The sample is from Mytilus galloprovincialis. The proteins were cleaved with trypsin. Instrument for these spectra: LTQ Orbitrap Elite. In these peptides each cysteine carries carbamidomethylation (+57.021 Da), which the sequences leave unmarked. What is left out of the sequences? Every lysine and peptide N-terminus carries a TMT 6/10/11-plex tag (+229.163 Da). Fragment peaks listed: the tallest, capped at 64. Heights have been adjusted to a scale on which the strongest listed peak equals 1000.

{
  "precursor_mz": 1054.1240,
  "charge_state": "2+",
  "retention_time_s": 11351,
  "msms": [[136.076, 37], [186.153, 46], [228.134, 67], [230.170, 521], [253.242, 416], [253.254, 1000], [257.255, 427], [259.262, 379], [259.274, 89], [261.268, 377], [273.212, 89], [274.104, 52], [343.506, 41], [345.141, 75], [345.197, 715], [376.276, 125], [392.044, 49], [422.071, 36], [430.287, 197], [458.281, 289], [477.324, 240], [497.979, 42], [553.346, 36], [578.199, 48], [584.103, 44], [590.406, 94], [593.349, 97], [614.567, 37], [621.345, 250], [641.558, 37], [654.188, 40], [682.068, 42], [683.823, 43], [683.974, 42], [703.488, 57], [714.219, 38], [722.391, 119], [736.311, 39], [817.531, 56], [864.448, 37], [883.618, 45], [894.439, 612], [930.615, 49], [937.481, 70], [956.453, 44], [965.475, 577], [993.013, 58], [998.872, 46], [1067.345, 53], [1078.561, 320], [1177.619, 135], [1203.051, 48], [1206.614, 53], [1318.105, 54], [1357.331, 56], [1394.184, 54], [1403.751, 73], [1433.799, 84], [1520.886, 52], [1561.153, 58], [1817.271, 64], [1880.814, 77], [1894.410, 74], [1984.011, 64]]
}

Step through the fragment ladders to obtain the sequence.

Converting the precursor at m/z 1054.1240 (2+) to neutral mass gives 2106.233 Da.

In the y series, reading runs from the C-terminus and begins at water plus a proton (19.018):
y1 376.276: +357.258 = K(+229.16)
y2 477.324: +101.048 = T
y3 590.406: +113.082 = L/I
y4 703.488: +113.082 = L/I
y5 817.531: +114.043 = N
y6 930.615: +113.084 = L/I
MH+ - last y ion: 1176.63 = a stretch that the mass alone does not identify

Stepping through the b ions from the N-terminus, beginning from a proton (1.007):
b1 345.197: +344.190 = D with the terminal +229.16
b2 458.281: +113.084 = L/I
b3 621.345: +163.064 = Y
b4 722.391: +101.046 = T
b6 894.439: +172.048 = a gap, perhaps D + G
b7 965.475: +71.036 = A
b8 1078.561: +113.086 = L/I
b9 1177.619: +99.058 = V

Combined: DLYT{172.048}ALVLNLLTK. These steps give only the mass of each gap. Mass does not tell L from I, so L stands for either.

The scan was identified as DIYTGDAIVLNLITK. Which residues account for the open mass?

172.048: GD, 172.048 by calculation
The peptide's calculated mass is 2106.234 Da.

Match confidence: 99%
Assigned peaks: [(376.276, "y1"), (477.324, "y2"), (590.406, "y3"), (703.488, "y4"), (817.531, "y5"), (930.615, "y6"), (345.197, "b1"), (458.281, "b2"), (621.345, "b3"), (722.391, "b4"), (894.439, "b6"), (965.475, "b7"), (1078.561, "b8"), (1177.619, "b9"), (430.287, "a2"), (593.349, "a3"), (937.481, "a7"), (228.134, "internal LN"), (274.104, "internal TGD"), (345.141, "internal TGDA"), (136.076, "Y immonium"), (230.170, "cleaved tag")]